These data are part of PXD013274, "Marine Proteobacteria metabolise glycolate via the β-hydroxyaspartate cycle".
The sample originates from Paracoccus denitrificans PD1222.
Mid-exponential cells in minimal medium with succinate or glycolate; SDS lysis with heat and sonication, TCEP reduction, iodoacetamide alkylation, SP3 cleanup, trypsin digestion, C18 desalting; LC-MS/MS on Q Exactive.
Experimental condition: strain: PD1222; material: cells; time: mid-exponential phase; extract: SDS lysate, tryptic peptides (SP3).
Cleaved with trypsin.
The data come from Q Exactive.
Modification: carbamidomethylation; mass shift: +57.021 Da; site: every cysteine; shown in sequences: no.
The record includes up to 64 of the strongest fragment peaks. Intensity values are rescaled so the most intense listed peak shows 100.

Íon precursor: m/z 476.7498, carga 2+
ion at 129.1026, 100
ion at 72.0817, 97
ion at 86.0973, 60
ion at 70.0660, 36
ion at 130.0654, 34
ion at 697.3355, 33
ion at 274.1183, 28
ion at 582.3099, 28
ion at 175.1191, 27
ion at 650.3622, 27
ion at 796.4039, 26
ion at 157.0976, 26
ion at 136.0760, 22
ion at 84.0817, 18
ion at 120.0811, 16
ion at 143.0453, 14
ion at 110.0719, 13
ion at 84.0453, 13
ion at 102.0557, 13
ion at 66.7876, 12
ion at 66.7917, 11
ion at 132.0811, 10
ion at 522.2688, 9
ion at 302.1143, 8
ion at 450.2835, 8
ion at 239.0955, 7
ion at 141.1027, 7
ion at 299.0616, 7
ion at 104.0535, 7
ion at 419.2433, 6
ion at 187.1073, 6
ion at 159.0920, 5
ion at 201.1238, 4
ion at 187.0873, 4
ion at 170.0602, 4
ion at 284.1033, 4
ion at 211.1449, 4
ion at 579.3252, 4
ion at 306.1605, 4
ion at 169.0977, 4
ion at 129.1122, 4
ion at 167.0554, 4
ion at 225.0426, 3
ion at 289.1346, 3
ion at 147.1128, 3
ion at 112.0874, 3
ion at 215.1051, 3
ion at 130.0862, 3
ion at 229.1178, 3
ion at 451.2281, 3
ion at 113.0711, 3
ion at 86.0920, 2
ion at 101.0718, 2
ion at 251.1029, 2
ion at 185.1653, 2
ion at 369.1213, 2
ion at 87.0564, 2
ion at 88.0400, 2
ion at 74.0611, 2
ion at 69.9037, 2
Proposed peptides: {"GVVDYLMR": 0.99}
Molecular formula: C42H69N11O12S; Precursor mass error: +0.3 ppm; Explained intensity: 56%; Cleavages seen: 6 of 7; Protein's organism: Paracoccus denitrificans; Precursor neutral mass: 951.485 Da; Residues whose order the peaks leave open: G1-V2
Peak annotations: V immonium (72.08), L/I immonium (86.10), D immonium (88.04), M immonium (104.05), R-NH3 immonium (112.09), a2 (129.10), R immonium (129.11), Y immonium (136.08), b2 (157.10), y1 (175.12), VD-CO internal (187.11), VD internal (215.11), y2-NH3 (289.13), y2 (306.16), y3 (419.24), y4 (582.31), y5 (697.34), y6 (796.40)